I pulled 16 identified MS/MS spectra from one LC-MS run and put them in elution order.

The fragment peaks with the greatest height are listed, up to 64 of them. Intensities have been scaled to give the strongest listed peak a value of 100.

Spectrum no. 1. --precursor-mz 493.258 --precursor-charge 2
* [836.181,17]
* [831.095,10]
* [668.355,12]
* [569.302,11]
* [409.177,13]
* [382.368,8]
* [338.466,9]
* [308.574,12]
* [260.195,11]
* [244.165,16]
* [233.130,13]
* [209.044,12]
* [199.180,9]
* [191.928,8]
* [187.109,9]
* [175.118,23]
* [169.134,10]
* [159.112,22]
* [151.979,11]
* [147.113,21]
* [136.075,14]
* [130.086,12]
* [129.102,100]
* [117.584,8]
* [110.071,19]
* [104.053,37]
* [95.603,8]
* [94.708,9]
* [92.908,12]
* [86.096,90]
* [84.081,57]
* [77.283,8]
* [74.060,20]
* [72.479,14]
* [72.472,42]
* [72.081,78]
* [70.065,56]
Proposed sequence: VSMVGHDLK
Certainty: 95%
Calculated monoisotopic mass: 984.5063 Da
Share of listed intensity explained: 56%
Organism: Nitrospira moscoviensis
Marked peaks:
  72.081 imm. V
  84.081 imm. K-17
  86.096 imm. L/I
  104.053 imm. M
  110.071 imm. H
  129.102 y1-18
  130.086 y1-17
  147.113 y1
  159.112 a2
  187.109 b2
  260.195 y2
  569.302 y5

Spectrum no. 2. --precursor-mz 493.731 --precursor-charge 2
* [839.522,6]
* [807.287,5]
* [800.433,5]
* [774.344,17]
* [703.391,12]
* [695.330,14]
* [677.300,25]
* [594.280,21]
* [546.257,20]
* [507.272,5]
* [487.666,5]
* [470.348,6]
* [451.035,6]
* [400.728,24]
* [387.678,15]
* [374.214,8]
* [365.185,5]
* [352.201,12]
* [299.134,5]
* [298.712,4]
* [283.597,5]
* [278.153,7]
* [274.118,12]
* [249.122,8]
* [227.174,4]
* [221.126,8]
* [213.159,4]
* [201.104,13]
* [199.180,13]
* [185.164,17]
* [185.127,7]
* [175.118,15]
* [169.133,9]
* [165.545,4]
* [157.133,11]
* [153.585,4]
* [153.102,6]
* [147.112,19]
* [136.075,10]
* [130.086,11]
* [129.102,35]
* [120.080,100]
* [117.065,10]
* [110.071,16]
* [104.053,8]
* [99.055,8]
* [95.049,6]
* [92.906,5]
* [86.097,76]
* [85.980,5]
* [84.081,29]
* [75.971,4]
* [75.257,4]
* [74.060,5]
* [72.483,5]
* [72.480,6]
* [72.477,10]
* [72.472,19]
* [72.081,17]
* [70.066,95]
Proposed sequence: GSFTGATSMK
Certainty: 99%
Calculated monoisotopic mass: 985.4539 Da
Share of listed intensity explained: 32%
Organism: Nitrospira moscoviensis
Marked peaks:
  74.060 imm. T
  84.081 imm. K-17
  104.053 imm. M
  117.065 a2
  120.080 imm. F
  129.102 y1-18
  130.086 y1-17
  147.112 y1
  274.118 b3-18
  278.153 y2
  365.185 y3
  594.280 y6
  695.330 y7

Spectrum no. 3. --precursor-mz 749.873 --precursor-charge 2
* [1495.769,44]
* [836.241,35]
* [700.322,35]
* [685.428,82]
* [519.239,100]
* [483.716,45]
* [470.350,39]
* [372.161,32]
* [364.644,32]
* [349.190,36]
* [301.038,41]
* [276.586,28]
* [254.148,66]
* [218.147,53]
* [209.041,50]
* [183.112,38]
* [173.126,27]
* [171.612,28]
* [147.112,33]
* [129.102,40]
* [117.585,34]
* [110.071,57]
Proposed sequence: VTAYHEAGHALMAK
Certainty: 90%
Calculated monoisotopic mass: 1497.7398 Da
Share of listed intensity explained: 54%
Organism: Nitrospira moscoviensis
Marked peaks:
  110.071 imm. H
  129.102 y1-18
  147.112 y1
  173.126 a2
  183.112 b2-18
  218.147 y2
  254.148 b3-18
  349.190 y3
  372.161 internal-AYH
  483.716 b9^2+
  519.239 b10^2+

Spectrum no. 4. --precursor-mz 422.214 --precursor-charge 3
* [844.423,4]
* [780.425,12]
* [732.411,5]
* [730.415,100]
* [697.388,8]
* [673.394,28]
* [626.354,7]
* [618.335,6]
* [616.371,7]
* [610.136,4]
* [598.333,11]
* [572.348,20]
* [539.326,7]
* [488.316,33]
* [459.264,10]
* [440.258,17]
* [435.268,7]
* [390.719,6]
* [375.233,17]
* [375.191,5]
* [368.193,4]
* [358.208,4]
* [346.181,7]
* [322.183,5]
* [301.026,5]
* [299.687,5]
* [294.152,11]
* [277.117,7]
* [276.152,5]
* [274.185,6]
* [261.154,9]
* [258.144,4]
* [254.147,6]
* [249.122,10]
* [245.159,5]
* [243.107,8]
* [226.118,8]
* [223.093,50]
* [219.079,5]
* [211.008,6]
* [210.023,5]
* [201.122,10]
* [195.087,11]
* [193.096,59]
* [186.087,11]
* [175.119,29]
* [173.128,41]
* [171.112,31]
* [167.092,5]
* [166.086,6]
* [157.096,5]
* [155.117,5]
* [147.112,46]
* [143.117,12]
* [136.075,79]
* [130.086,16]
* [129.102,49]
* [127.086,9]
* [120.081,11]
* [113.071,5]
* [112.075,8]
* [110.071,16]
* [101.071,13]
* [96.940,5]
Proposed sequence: GYTVM[Oxidation]ASVGHVK
Certainty: 99%
Calculated monoisotopic mass: 1263.6282 Da
Share of listed intensity explained: 34%
Organism: Nitrospira moscoviensis
Marked peaks:
  110.071 imm. H
  129.102 y1-18
  130.086 y1-17
  136.075 imm. Y
  147.112 y1
  193.096 a2
  258.144 internal-ASV
  294.152 internal-VGH
  440.258 y4
  539.326 y5
  626.354 y6
  697.388 y7
  780.425 y8-64
  844.423 y8
Probably mixed in: LGGQLTVR (2+, m/z 422.25): b2 171.112, y1 175.119, y2 274.185, y3 375.233, y4 488.316, y5 616.371, y6 673.394, y7 730.415

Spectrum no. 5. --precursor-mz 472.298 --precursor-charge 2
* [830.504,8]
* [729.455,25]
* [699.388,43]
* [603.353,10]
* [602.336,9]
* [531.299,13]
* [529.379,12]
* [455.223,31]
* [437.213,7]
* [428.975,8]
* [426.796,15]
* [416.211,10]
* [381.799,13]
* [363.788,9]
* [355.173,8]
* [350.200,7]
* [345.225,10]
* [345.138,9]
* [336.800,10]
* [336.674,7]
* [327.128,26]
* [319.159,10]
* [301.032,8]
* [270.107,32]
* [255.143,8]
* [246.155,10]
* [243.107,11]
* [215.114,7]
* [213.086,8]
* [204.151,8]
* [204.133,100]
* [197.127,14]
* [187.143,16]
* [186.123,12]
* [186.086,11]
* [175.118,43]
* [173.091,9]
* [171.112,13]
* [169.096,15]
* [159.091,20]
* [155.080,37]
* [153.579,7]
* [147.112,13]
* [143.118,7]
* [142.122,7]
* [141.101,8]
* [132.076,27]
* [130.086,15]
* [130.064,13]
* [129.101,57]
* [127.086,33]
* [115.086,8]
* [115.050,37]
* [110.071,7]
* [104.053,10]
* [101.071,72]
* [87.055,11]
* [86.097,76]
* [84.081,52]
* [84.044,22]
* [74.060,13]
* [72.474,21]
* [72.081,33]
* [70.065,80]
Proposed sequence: LTAEILKR
Certainty: 90%
Calculated monoisotopic mass: 942.5862 Da
Share of listed intensity explained: 21%
Organism: Nitrospira moscoviensis
Marked peaks:
  74.060 imm. T
  84.044 imm. E-18
  84.081 imm. K-17
  86.097 imm. L/I
  175.118 y1
  187.143 a2
  197.127 b2-18
  529.379 y4
  729.455 y6
  830.504 y7

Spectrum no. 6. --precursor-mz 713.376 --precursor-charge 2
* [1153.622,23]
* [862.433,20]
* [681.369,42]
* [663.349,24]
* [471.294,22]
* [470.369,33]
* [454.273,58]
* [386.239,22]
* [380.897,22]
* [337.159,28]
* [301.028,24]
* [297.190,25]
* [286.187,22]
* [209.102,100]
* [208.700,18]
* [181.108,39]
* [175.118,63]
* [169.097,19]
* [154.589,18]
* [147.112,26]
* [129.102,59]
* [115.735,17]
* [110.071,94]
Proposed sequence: HAGAQVVVVDM[Oxidation]GVK
Certainty: 90%
Calculated monoisotopic mass: 1424.7446 Da
Share of listed intensity explained: 48%
Organism: Nitrospira moscoviensis
Marked peaks:
  110.071 imm. H
  129.102 y1-18
  147.112 y1
  181.108 a2
  209.102 b2
  337.159 b4
  386.239 y4-64
  663.349 b7

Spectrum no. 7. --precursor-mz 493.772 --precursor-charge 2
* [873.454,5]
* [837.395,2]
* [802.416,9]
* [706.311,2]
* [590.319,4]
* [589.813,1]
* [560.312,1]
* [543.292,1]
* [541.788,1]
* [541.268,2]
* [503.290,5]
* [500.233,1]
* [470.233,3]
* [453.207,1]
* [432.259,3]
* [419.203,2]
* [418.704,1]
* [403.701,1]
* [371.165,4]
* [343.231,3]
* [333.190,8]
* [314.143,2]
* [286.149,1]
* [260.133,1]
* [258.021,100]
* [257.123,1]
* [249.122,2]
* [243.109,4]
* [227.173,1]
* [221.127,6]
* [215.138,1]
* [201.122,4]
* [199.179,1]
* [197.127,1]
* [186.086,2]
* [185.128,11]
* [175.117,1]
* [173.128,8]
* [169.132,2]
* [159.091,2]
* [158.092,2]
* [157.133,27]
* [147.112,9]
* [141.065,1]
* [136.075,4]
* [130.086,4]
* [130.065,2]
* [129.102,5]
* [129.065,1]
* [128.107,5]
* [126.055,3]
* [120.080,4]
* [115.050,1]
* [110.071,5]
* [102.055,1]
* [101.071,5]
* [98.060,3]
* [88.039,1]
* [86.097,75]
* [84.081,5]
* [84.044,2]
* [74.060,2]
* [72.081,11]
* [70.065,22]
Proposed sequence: LAGGQQVWK
Certainty: 99%
Calculated monoisotopic mass: 985.5345 Da
Share of listed intensity explained: 49%
Organism: Nitrospira moscoviensis
Marked peaks:
  72.081 imm. V
  84.044 imm. Q-17
  84.081 imm. K-17
  86.097 imm. L/I
  101.071 imm. Q
  115.050 internal-GG
  129.065 internal-AG
  129.102 y1-18
  130.086 y1-17
  147.112 y1
  157.133 a2
  158.092 internal-GQ-28
  159.091 imm. W
  185.128 b2
  186.086 internal-GQ
  243.109 internal-GGQ
  257.123 internal-QQ
  314.143 internal-GQQ
  333.190 y2
  371.165 internal-GGQQ
  432.259 y3
  543.292 y4-17
  560.312 y4
  802.416 y7
  873.454 y8

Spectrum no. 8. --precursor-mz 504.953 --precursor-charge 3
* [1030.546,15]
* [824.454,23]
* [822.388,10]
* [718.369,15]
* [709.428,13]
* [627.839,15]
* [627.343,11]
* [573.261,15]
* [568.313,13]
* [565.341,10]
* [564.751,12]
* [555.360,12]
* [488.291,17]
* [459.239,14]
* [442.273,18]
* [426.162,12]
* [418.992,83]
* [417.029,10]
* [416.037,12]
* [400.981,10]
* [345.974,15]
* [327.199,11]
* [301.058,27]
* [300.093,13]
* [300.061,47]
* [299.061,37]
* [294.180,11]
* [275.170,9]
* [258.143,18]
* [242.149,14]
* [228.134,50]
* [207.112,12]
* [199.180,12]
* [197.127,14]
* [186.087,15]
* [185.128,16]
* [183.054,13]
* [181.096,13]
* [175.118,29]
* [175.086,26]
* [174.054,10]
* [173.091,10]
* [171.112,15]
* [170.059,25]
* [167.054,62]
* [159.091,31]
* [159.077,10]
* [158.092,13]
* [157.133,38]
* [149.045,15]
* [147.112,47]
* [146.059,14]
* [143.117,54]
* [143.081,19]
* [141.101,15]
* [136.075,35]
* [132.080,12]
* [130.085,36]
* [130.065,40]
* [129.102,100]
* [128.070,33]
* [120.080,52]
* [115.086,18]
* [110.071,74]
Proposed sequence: AAVQLLAQTEGAGRK
Certainty: 90%
Calculated monoisotopic mass: 1511.8420 Da
Share of listed intensity explained: 21%
Organism: Nitrospira moscoviensis
Marked peaks:
  115.086 a2
  129.102 y1-18
  130.085 y1-17
  143.081 b2
  147.112 y1
  242.149 b3
  459.239 y9^2+
  488.291 y5
  627.343 y12-18^2+
  627.839 y12-17^2+
  718.369 y7
  1030.546 y10

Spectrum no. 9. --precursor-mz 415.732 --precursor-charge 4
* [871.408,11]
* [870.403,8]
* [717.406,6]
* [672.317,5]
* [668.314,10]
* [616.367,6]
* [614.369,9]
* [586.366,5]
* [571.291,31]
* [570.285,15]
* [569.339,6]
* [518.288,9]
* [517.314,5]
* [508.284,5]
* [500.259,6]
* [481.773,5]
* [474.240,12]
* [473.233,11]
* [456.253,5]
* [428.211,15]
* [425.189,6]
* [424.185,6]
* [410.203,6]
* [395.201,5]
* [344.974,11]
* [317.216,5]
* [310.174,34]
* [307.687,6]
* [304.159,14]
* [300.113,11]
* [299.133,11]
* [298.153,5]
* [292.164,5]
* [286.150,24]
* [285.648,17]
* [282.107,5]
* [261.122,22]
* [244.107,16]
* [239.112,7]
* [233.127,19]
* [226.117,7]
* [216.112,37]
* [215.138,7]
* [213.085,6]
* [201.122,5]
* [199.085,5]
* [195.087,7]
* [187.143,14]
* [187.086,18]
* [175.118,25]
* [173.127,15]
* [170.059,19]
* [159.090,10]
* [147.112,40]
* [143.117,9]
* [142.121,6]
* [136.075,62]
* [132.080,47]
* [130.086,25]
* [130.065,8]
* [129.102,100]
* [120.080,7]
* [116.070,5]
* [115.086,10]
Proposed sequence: LRDALKPQGYTLER
Certainty: 90%
Calculated monoisotopic mass: 1658.9104 Da
Share of listed intensity explained: 17%
Organism: Nitrospira moscoviensis
Marked peaks:
  136.075 imm. Y
  175.118 y1
  286.150 y2-18
  304.159 y2
  456.253 b4
  473.233 y8-18^2+
  481.773 b9-17^2+
  518.288 y4
  569.339 b5

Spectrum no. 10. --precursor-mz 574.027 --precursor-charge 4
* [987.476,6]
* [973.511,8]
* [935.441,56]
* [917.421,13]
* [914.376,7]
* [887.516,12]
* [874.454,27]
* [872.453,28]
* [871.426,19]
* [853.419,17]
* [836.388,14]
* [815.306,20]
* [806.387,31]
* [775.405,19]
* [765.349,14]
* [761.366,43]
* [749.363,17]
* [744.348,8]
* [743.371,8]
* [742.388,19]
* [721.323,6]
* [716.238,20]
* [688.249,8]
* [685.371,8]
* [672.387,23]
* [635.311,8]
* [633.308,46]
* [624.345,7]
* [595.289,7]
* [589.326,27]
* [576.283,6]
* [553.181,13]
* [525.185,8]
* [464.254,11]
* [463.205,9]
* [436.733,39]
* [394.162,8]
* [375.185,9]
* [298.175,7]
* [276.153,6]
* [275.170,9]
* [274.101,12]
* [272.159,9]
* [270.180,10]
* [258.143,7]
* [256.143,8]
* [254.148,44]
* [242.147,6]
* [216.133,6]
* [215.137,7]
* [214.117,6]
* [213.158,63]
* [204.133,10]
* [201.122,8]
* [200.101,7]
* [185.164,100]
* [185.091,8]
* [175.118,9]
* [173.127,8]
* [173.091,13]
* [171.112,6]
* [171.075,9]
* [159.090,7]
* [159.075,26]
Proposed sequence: ESGC[Carbamidomethyl]HYVVNC[Carbamidomethyl]TVSKPSLVEK
Certainty: 90%
Calculated monoisotopic mass: 2292.0879 Da
Share of listed intensity explained: 11%
Organism: Nitrospira moscoviensis
Marked peaks:
  258.143 y2-18
  274.101 b3
  276.153 y2
  553.181 b5-18
  672.387 y6
  716.238 b6-18
  815.306 b7-18
  887.516 y8
  914.376 b8-18

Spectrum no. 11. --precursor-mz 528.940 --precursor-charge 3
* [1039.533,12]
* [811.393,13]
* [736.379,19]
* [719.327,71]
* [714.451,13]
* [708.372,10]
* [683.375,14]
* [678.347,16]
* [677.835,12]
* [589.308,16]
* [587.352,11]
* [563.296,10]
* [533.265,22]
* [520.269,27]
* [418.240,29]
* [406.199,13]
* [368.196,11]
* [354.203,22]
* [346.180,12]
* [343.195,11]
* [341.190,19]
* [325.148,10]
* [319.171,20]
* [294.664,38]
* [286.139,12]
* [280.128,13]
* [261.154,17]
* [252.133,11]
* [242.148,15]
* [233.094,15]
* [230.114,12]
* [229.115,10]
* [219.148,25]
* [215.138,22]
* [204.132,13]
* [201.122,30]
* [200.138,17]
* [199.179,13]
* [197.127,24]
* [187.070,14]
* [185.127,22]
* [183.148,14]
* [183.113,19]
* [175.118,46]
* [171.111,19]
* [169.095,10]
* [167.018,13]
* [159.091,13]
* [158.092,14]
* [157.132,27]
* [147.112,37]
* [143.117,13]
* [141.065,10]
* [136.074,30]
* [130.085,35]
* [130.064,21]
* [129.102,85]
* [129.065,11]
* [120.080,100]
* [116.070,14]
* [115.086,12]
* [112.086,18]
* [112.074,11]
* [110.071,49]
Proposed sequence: QILHNFIGEDVSGR
Certainty: 90%
Calculated monoisotopic mass: 1583.8056 Da
Share of listed intensity explained: 34%
Organism: Nitrospira moscoviensis
Marked peaks:
  110.071 imm. H
  112.086 imm. R-17
  120.080 imm. F
  158.092 y1-17
  175.118 y1
  242.148 b2
  294.664 b5-18^2+
  319.171 y3
  368.196 b6-18^2+
  418.240 y4
  533.265 y5
  589.308 b5-17
  719.327 y7
  736.379 b6-17

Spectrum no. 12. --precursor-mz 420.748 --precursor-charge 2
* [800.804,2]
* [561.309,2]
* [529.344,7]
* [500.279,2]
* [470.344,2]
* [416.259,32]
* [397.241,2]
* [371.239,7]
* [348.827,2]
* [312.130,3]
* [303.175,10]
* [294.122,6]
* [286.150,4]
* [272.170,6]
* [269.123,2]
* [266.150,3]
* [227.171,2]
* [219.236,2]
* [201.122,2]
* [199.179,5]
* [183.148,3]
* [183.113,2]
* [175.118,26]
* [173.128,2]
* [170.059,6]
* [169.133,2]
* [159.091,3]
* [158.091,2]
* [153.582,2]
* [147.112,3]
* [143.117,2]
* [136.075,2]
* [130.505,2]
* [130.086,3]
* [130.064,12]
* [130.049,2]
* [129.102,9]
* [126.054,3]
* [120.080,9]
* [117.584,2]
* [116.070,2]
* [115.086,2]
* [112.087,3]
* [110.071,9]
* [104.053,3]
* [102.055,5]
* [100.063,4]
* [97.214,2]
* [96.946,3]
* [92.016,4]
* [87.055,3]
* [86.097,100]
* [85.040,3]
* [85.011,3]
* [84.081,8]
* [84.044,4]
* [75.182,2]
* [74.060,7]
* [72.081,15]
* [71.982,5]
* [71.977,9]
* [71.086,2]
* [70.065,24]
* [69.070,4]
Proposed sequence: [Gln->pyro-Glu]-QSLILQR
Certainty: 95%
Calculated monoisotopic mass: 839.4865 Da
Share of listed intensity explained: 46%
Organism: Nitrospira moscoviensis
Marked peaks:
  84.044 a1
  86.097 imm. L/I
  112.087 imm. R-17
  158.091 y1-17
  173.128 internal-SL-28
  175.118 y1
  183.113 internal-SL-18
  201.122 internal-SL
  286.150 y2-17
  303.175 y2
  416.259 y3
  529.344 y4

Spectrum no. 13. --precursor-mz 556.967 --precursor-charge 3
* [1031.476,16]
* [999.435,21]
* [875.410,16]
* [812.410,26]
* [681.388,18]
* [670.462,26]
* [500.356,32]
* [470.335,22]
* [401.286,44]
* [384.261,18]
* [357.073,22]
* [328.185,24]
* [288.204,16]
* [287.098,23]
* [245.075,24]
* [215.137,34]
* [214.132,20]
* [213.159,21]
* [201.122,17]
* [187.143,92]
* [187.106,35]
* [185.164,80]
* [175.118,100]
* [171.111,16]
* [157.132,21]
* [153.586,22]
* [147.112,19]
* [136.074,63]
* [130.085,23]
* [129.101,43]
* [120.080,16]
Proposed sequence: VLDEGQAGDNIGVLLR
Certainty: 90%
Calculated monoisotopic mass: 1667.8842 Da
Share of listed intensity explained: 42%
Organism: Nitrospira moscoviensis
Marked peaks:
  175.118 y1
  185.164 a2
  213.159 b2
  287.098 internal-GDN
  288.204 y2
  328.185 b3
  384.261 y3-17
  401.286 y3
  500.356 y4
  670.462 y6
  999.435 b10

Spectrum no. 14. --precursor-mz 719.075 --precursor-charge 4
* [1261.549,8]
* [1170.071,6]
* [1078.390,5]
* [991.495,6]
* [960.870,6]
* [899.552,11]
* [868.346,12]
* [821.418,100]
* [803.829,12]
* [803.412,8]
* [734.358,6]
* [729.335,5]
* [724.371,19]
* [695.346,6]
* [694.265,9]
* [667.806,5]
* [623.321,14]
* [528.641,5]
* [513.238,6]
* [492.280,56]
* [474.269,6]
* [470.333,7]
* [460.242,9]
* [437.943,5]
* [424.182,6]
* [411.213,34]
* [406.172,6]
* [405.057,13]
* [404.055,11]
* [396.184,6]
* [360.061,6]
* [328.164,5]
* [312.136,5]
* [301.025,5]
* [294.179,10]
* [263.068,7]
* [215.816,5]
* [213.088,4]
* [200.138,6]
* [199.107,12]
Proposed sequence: DM[Oxidation]KDTSPDGDKIGDDEFAVPTMPTFK
Certainty: 90%
Calculated monoisotopic mass: 2872.2783 Da
Share of listed intensity explained: 65%
Organism: Nitrospira moscoviensis
Marked peaks:
  199.107 internal-PT
  213.088 internal-PD
  263.068 b2
  294.179 y2
  411.213 y7^2+
  474.269 y4-18
  492.280 y4
  623.321 y5
  694.265 b6
  724.371 y6
  803.412 y7-18
  803.829 b15^2+
  821.418 y7
  868.346 b16^2+
  1078.390 b10

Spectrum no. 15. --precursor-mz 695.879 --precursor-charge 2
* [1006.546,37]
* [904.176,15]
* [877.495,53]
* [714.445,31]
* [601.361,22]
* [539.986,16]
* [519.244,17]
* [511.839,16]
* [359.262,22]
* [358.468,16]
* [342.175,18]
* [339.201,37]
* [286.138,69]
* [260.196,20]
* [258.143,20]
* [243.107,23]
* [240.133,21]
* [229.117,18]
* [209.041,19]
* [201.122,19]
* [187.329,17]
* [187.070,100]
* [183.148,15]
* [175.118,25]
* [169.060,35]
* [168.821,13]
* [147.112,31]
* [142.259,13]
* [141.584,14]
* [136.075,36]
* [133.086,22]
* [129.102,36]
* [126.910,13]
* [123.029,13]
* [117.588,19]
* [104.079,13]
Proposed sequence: EGVVEYLNQVLK
Certainty: 99%
Calculated monoisotopic mass: 1389.7504 Da
Share of listed intensity explained: 58%
Organism: Nitrospira moscoviensis
Marked peaks:
  129.102 y1-18
  136.075 imm. Y
  147.112 y1
  169.060 b2-18
  187.070 b2
  201.122 internal-VE-28
  229.117 internal-VE
  243.107 internal-NQ
  258.143 a3
  260.196 y2
  286.138 b3
  342.175 internal-NQV
  359.262 y3
  601.361 y5
  714.445 y6
  1006.546 y8

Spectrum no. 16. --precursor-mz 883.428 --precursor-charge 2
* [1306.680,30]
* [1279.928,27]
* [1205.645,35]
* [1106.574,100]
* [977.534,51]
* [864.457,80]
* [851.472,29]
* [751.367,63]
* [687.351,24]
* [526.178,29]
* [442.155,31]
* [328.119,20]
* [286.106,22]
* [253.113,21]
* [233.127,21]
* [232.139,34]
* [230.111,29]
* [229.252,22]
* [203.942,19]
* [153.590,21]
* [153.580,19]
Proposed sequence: QESDTVEILSGVFEGR
Certainty: 90%
Calculated monoisotopic mass: 1764.8530 Da
Share of listed intensity explained: 62%
Organism: Nitrospira moscoviensis
Marked peaks:
  230.111 a2
  232.139 y2
  442.155 b4-18
  751.367 y7
  864.457 y8
  977.534 y9
  1106.574 y10
  1205.645 y11
  1306.680 y12

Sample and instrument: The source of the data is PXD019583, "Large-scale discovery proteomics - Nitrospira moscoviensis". The specimen is from Nitrospira moscoviensis. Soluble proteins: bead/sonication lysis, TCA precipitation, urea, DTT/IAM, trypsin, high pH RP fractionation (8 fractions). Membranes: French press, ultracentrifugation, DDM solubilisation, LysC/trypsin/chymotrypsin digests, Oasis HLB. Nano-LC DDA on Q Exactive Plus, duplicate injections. Digestion was done with trypsin.